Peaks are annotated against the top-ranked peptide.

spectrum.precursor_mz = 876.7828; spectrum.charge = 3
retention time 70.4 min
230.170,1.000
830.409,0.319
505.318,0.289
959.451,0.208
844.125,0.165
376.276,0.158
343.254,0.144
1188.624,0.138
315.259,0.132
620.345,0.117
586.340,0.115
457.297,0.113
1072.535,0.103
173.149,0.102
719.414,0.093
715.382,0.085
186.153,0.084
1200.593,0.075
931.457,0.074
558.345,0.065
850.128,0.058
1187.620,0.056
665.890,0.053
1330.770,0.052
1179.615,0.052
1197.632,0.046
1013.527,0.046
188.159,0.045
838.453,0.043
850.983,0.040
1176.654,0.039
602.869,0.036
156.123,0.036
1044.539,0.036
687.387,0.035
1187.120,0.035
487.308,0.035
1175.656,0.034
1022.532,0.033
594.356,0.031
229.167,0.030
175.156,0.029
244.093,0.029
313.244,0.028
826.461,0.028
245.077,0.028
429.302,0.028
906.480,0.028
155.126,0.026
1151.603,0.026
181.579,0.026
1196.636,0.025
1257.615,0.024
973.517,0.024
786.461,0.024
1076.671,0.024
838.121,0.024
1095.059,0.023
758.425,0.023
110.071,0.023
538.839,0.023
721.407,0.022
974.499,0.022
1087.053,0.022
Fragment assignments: 230.170 = tag ion; 244.093 = int(NE); 245.077 = int(ED); 315.259 = a1; 343.254 = b1; 376.276 = y1; 429.302 = a2; 457.297 = b2; 487.308 = y2-H2O; 505.318 = y2; 538.839 = y5²⁺; 558.345 = a3; 586.340 = b3; 594.356 = y6-NH3²⁺; 602.869 = y6²⁺; 620.345 = y3; 665.890 = y8-H3PO4²⁺; 687.387 = a4; 715.382 = b4; 719.414 = y4; 786.461 = y10-H3PO4²⁺; 830.409 = b5; 844.125 = parent-H3PO4³⁺; 850.983 = y11-H3PO4²⁺; 906.480 = b12-H3PO4²⁺; 931.457 = a6; 959.451 = b6; 1013.527 = b14-H3PO4²⁺; 1044.539 = a7; 1072.535 = b7; 1076.671 = y5; 1200.593 = b8; 1257.615 = b9; 1330.770 = y8-H3PO4
Potential peptides:
#1 [TMT6plex]-LNEEDELQGS[Phospho]QK[TMT6plex]VDEK[TMT6plex]: confident
Formula: C100[13C]12H186N24[15N]3O42P
Calculated mass: 2627.3300 Da
Share of listed intensity explained: 76%
Bond coverage: 15 of 15
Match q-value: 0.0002
Protein: Eukaryotic translation initiation factor 5B (PF3D7_0607000, C6KSR8)
Taxon: Plasmodium falciparum
Residues the ladder does not order: none

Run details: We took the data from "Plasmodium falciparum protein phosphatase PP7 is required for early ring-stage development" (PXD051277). The sample analysed here came from Plasmodium falciparum 3D7. Sample details: strain: 3D7 DiCre PP7-HA:loxP; material: schizonts (saponin-lysed parasite pellet); medium: RPMI 1640 with Albumax II in human erythrocytes; extract: SMOAC phosphopeptide enrichment, basic reversed-phase fractionation; tmt channels: vehicle (DMSO) vs rapamycin-induced PP7 disruption, 5 each; fraction: fraction 4. The proteins were cleaved with trypsin. These are HCD spectra acquired on Orbitrap Eclipse.